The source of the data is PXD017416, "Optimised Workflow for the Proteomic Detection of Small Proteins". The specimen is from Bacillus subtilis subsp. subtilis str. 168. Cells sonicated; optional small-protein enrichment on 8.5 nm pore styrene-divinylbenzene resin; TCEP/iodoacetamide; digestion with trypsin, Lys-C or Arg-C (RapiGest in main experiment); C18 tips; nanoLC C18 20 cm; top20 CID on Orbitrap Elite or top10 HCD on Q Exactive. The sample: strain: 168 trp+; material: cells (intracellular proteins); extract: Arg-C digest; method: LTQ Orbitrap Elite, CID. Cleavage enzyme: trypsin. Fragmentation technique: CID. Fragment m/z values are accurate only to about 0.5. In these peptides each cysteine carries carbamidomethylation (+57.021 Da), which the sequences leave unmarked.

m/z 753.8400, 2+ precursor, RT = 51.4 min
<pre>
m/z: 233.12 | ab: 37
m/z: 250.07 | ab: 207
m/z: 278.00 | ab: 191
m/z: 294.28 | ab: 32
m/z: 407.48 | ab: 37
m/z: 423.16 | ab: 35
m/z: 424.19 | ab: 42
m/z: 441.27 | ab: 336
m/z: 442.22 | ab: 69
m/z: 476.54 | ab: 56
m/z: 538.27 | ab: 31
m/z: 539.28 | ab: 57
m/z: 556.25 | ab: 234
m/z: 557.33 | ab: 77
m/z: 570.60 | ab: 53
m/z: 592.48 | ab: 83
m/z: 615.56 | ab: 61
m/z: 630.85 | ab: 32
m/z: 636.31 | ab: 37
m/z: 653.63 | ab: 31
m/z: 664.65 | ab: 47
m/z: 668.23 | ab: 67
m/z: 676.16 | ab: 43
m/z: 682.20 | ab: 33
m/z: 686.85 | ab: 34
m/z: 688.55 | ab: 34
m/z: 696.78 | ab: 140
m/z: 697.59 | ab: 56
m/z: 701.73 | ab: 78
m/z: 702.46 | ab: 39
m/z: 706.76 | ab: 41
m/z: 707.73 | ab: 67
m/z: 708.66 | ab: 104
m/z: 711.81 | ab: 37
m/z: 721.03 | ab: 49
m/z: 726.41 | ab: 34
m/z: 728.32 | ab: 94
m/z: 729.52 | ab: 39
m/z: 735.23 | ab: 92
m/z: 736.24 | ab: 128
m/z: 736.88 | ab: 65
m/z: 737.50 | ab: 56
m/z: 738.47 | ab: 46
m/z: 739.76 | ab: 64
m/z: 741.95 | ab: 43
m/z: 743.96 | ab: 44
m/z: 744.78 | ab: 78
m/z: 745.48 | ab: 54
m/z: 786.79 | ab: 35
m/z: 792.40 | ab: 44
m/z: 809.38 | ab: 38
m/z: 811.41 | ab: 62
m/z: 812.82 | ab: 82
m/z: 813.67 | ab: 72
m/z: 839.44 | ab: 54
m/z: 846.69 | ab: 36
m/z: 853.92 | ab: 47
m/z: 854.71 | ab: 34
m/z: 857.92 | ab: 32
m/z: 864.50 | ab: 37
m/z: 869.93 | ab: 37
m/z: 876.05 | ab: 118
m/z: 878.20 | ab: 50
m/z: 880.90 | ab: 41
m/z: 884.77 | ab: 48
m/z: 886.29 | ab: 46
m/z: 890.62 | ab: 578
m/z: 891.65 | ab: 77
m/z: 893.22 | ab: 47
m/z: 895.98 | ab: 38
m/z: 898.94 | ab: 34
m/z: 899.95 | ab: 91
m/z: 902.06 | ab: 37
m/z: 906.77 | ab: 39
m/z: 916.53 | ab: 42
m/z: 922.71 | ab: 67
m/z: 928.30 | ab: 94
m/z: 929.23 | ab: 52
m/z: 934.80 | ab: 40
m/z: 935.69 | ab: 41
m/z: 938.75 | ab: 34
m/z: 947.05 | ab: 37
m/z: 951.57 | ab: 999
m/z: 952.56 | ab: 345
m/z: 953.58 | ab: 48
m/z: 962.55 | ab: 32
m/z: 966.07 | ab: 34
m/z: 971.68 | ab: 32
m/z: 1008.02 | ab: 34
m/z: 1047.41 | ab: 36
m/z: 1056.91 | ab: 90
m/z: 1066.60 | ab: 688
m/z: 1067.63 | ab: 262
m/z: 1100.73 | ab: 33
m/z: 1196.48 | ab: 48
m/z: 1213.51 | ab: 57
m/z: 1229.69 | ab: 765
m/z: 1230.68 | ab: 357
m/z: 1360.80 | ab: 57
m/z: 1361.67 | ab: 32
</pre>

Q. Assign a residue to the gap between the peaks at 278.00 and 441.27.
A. The match is tyrosine (Y): gap 163.27, residue mass 163.06.

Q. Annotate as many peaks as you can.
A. 250.07 is a2, 278.00 is b2, 294.28 is y2, 407.48 is y3, 423.16 is b3-H2O, 424.19 is b3-NH3, 441.27 is b3, 442.22 is b3 M+1, 538.27 is b4-H2O, 539.28 is b4-NH3, 556.25 is b4, 557.33 is b4 M+1, 592.48 is y5, 636.31 is b5-NH3, 696.78 is y11^2, 951.57 is y8, 952.56 is y8 M+1, 1066.60 is y9, 1067.63 is y9 M+1, 1196.48 is b10-NH3, 1213.51 is b10, 1229.69 is y10, 1230.68 is y10 M+1, 1360.80 is b11, 1361.67 is b11 M+1

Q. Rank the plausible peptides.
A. {"NYYDPFDNALFK": "99%"}